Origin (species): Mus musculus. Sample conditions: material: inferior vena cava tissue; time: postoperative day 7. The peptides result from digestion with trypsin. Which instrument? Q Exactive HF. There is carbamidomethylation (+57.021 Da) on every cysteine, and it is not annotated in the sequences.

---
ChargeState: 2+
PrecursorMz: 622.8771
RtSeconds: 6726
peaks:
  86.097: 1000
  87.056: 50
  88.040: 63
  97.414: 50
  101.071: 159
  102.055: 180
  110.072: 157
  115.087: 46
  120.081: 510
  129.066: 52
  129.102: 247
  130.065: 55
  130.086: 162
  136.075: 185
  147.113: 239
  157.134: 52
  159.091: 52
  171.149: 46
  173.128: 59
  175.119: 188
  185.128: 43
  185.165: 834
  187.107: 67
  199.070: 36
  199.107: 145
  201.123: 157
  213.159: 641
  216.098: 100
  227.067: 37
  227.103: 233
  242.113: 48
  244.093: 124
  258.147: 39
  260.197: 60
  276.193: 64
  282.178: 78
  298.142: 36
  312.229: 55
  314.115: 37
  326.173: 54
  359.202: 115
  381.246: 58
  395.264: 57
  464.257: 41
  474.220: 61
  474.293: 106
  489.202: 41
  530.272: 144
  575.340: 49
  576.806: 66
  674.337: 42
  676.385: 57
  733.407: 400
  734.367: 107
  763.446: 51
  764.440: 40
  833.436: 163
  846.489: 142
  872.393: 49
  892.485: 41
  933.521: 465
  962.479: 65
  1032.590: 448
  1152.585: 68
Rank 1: LVVSLGTTDVLK
Est. probability: 0.99
Chemical formula: C56H101N13O18 | Calculated mass: 1243.7388 Da | Share of listed intensity explained: 57% | Backbone bonds with an ion: 9 of 11 | Protein: Cytochrome P450 20A1 (Cyp20a1, Q8BKE6) | Neutral mass: 1243.740 Da
Fragment ions:
mz,ion
147.11,y(1)+
260.20,y(2)+
474.29,y(4)+
575.34,y(5)+
676.39,y(6)+
733.41,y(7)+
846.49,y(8)+
933.52,y(9)+
1032.59,y(10)+
213.16,b(2)+
312.23,b(3)+
129.10,y(1)-H2O+
130.09,y(1)-NH3+
381.25,b(4)-H2O+
185.17,a(2)+
173.13,internal SL-CO
187.11,internal VS
201.12,internal SL
258.15,internal SLG
86.10,Imm-L/I
88.04,Imm-D